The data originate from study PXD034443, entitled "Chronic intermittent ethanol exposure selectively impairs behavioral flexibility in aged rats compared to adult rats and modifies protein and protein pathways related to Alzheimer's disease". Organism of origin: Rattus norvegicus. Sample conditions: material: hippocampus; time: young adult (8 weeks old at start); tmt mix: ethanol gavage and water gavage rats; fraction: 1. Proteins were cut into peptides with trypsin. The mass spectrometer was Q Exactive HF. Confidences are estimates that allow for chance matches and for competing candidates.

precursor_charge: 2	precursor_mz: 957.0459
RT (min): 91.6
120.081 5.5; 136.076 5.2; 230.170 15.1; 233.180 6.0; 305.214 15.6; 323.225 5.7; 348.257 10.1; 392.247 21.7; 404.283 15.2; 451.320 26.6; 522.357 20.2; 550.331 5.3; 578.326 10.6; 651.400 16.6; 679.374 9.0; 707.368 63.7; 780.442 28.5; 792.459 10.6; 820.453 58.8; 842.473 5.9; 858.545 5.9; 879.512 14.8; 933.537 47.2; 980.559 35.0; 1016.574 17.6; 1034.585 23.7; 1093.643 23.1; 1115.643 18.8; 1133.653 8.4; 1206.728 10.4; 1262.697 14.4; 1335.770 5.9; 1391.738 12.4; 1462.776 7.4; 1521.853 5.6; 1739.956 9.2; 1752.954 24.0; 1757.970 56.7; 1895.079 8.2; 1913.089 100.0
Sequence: (tmtpro)-SWEIITVEEAK(tmtpro)
Probability: 99%
Modifications: a TMTpro tag on the N-terminus and a TMTpro tag on K11
Share of listed intensity explained: 79%
Order taken from the database: none
Annotation:
- whole tag, 305.214
- b1, 392.247
- y1, 451.320
- y2, 522.357
- a2, 550.331
- b2, 578.326
- y3, 651.400
- a3, 679.374
- b3, 707.368
- y4, 780.442
- a4, 792.459
- b4, 820.453
- y5, 879.512
- b5, 933.537
- y6, 980.559
- b6-H2O, 1016.574
- b6, 1034.585
- y7, 1093.643
- b7-H2O, 1115.643
- b7, 1133.653
- y8, 1206.728
- b8, 1262.697
- y9, 1335.770
- b9, 1391.738
- b10, 1462.776
- y10, 1521.853
- precursor, 1913.089